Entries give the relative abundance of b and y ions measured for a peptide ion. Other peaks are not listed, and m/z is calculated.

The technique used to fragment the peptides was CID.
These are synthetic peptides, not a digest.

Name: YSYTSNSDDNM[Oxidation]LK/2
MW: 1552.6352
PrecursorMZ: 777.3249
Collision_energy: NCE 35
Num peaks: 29
251.103 5 b2
260.197 4 y2
376.168 1 y6^2
407.232 5 y3
414.166 4 b3
419.684 1 y7^2
476.706 1 y8^2
515.214 16 b4
520.222 2 y9^2
521.275 19 y4
570.745 5 y10^2
602.246 5 b5
636.302 19 y5
652.277 90 y11^2
695.793 10 y12^2
716.289 9 b6
751.329 47 y6
803.321 4 b7
838.361 54 y7
918.348 8 b8
952.404 58 y8
1033.375 9 b9
1039.436 100 y9
1140.484 75 y10
1147.417 2 b10
1294.453 4 b11
1303.547 13 y11
1390.579 7 y12
1407.537 7 b12

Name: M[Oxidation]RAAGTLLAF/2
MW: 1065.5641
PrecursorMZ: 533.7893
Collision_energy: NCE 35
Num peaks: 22
166.086 4 y1
237.123 13 y2
252.123 1 b5^2
302.647 1 b6^2
304.144 1 b2
350.207 4 y3
359.189 3 b7^2
375.181 1 b3
415.731 43 b8^2
446.218 2 b4
451.250 100 b9^2
463.292 2 y4
503.239 1 b5
564.339 1 y5
604.287 3 b6
621.361 1 y6
692.398 1 y7
717.371 11 b7
763.435 1 y8
830.455 26 b8
901.492 9 b9
919.536 1 y9

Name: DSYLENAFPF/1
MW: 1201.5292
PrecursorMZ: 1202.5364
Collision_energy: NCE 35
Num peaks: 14
366.130 1 b3
410.207 1 y3
479.214 1 b4
481.245 1 y4
595.287 1 y5
608.256 1 b5
722.299 1 b6
724.330 1 y6
793.336 14 b7
837.414 1 y7
940.405 100 b8
1000.477 1 y8
1037.457 3 b9
1087.510 1 y9

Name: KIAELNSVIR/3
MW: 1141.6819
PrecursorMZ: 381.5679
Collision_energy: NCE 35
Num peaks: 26
144.605 1 y2^2
157.115 2 b3^2
175.119 11 y1
194.139 6 y3^2
221.637 1 b4^2
237.655 9 y4^2
242.186 5 b2
278.179 9 b5^2
288.203 100 y2
294.677 16 y5^2
313.223 6 b3
335.200 34 b6^2
351.219 5 y6^2
387.271 31 y3
415.740 3 y7^2
428.250 24 b8^2
442.266 56 b4
451.259 5 y8^2
474.303 46 y4
507.801 2 y9^2
555.350 31 b5
588.346 8 y5
669.393 17 b6
701.430 1 y6
756.425 5 b7
855.493 1 b8

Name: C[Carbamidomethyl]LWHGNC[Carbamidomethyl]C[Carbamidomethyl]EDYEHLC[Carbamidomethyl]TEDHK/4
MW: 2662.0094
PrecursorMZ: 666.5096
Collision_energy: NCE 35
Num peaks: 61
200.103 1 y3^2
210.434 1 y5^3
263.778 1 y6^3
274.122 11 b2
284.172 25 y2
299.134 1 b4^2
301.473 1 y7^3
315.148 2 y5^2
327.644 1 b5^2
347.159 2 y8^3
384.666 7 b6^2
390.173 2 y9^3
395.163 1 y6^2
399.199 4 y3
444.528 2 y10^3
451.705 5 y7^2
460.201 4 b3
464.681 24 b7^2
520.235 15 y8^2
525.884 3 y12^3
528.241 3 y4
544.697 10 b8^2
579.228 11 y13^3
587.878 7 b13^3
597.260 8 b4
609.218 20 b9^2
629.289 8 y5
632.571 12 y14^3
654.282 14 b5
670.586 1 y15^3
678.917 2 b15^3
689.593 2 y16^3
712.599 1 b16^3
723.801 48 y11^2
735.279 10 y17^3
748.263 2 b11^2
755.613 3 b17^3
768.325 19 b6
788.323 68 y12^2
789.320 16 y6
793.956 22 b18^3
797.305 100 y18^3
812.784 7 b12^2
835.000 10 y19^3
868.338 41 y13^2
902.404 8 y7
928.355 7 b7
937.856 3 b14^2
948.353 10 y14^2
1005.375 2 y15^2
1017.871 13 b15^2
1033.885 11 y16^2
1039.463 1 y8
1068.395 4 b16^2
1088.386 4 b8
1132.916 2 b17^2
1190.430 2 b18^2
1195.455 1 y18^2
1217.428 1 b9
1332.455 2 b10
1624.561 1 b12

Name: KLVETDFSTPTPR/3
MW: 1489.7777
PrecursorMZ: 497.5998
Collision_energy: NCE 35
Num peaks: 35
171.131 2 b3^2
175.119 1 y1
187.113 1 y3^2
235.640 30 y4^2
235.652 30 b4^2
242.186 1 b2
272.172 5 y2
286.164 11 y5^2
286.176 11 b5^2
329.680 3 y6^2
341.255 2 b3
343.690 1 b6^2
373.219 4 y3
403.214 5 y7^2
417.224 3 b7^2
460.727 9 y8^2
460.740 9 b8^2
470.272 100 y4
470.297 100 b4
511.251 31 y9^2
511.264 31 b9^2
559.790 2 b10^2
571.320 9 y5
571.345 9 b5
575.772 1 y10^2
610.314 2 b11^2
625.307 1 y11^2
658.352 5 y6
686.372 7 b6
805.420 1 y7
833.440 9 b7
920.447 6 y8
920.472 6 b8
1021.495 11 y9
1021.520 11 b9

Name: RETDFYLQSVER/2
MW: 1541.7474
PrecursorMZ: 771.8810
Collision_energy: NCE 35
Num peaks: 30
286.151 1 b2
304.162 1 y2
366.206 1 y6^2
387.199 2 b3
403.230 1 y3
406.682 1 b6^2
463.224 1 b7^2
490.262 3 y4
502.226 64 b4
521.272 1 y8^2
527.254 1 b8^2
570.770 1 b9^2
618.321 3 y5
620.304 1 b10^2
629.309 1 y10^2
649.294 4 b5
684.825 1 b11^2
693.830 1 y11^2
731.405 4 y6
812.357 7 b6
894.468 6 y7
925.441 10 b7
1041.536 100 y8
1053.500 9 b8
1140.532 4 b9
1156.563 4 y9
1239.600 5 b10
1257.611 7 y10
1368.643 20 b11
1386.654 8 y11

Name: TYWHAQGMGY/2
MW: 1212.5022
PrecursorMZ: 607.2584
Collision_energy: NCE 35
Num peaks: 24
182.081 8 y1
239.103 63 y2
265.118 16 b2
330.150 1 b5^2
370.143 9 y3
382.163 1 y7^2
394.180 1 b6^2
427.165 24 y4
451.198 3 b3
475.203 4 y8^2
488.211 26 b8^2
516.721 42 b9^2
555.223 10 y5
556.735 4 y9^2
588.257 9 b4
626.260 8 y6
659.294 11 b5
763.319 9 y7
787.352 65 b6
844.374 14 b7
949.398 69 y8
975.414 100 b8
1032.436 27 b9
1112.462 1 y9